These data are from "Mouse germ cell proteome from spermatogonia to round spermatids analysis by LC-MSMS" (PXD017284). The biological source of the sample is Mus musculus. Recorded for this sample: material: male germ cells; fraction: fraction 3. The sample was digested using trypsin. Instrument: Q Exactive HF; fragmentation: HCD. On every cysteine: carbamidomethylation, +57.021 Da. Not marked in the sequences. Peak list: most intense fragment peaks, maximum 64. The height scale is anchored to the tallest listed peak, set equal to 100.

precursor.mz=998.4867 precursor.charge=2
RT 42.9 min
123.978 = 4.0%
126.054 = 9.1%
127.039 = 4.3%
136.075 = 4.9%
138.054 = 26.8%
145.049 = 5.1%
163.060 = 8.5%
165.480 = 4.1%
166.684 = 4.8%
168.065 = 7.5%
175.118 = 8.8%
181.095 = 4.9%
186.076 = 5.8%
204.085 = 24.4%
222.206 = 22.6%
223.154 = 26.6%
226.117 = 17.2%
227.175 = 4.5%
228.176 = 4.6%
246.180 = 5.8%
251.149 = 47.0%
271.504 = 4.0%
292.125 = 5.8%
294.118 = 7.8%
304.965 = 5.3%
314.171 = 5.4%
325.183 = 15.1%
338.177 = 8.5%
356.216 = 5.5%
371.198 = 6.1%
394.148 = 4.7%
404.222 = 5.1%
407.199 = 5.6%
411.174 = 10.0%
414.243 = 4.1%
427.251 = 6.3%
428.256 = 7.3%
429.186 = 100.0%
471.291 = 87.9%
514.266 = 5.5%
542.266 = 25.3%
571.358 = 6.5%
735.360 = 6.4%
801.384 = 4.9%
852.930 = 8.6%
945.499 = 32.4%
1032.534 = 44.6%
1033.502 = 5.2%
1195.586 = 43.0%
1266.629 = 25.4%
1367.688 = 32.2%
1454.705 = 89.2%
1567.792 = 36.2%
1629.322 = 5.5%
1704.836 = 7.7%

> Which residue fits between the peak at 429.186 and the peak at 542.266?
A gap of 113.080 fits leucine or isoleucine (L/I), residue mass 113.084.

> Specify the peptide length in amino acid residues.
Its length is 17 residues.

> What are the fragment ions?
175.118 y1
404.222 y3
735.360 y6
945.499 y8
1032.534 y9
1195.586 y10
1266.629 y11
1367.688 y12
1454.705 y13
1567.792 y14
1704.836 y15
852.930 y15^2
292.125 b2
429.186 b3
542.266 b4
801.384 b7
411.174 b3-H2O
223.154 HL-CO internal
251.149 HL internal
136.075 Imm-Y

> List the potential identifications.
YQHLSTAYSPITTETQR
Assignment confidence: confident

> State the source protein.
Dedicator of cytokinesis protein 6 (Dock6, Q8VDR9), residues 127 to 143; it is shared, with other genes numbering 1.

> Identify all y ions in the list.
y1, y3, y6, y8, y9, y10, y11, y12, y13, y14 and y15.

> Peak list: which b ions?
b2, b3, b4 and b7.